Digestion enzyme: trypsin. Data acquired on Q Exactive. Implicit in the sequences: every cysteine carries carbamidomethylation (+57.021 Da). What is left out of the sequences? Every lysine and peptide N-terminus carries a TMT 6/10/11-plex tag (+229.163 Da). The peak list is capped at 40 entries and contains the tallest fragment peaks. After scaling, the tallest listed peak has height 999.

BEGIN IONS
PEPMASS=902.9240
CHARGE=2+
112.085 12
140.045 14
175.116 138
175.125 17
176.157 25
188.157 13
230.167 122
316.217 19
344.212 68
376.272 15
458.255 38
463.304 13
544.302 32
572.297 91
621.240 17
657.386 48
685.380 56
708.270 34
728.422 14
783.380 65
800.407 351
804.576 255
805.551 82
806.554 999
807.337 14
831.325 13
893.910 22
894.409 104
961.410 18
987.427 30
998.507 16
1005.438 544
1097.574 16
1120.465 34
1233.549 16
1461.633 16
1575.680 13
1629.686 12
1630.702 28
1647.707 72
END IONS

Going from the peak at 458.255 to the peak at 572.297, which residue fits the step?
Observed 114.042, residue mass 114.043, matched to asparagine (N).

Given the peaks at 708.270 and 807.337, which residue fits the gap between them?
It works out to 99.067, which fits valine (V) (residue mass 99.068).

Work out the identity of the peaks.
175.116 y1; 621.240 y5; 708.270 y6; 807.337 y7; 1005.438 y9; 1120.465 y10; 1233.549 y11; 1461.633 y13; 344.212 b1; 458.255 b2; 572.297 b3; 685.380 b4; 800.407 b5; 998.507 b7; 1097.574 b8; 987.427 y9-H2O; 783.380 b5-NH3; 316.217 a1; 544.302 a3; 657.386 a4; 893.910 precursor-H2O^2+; 894.409 precursor-NH3^2+; 112.085 imm R-NH3; 230.167 tag ion

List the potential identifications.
{"NNNIDPTVSGNCDR": "near certain, 99%"}

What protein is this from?
Laminin subunit beta-1 (NEMVEDRAFT_v1g187372, A7S9X8), residues 964 to 977.

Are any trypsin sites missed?
No missed sites.

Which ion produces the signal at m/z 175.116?
What appears at m/z 175.116 is y1, namely the last residue (R), charge 1+.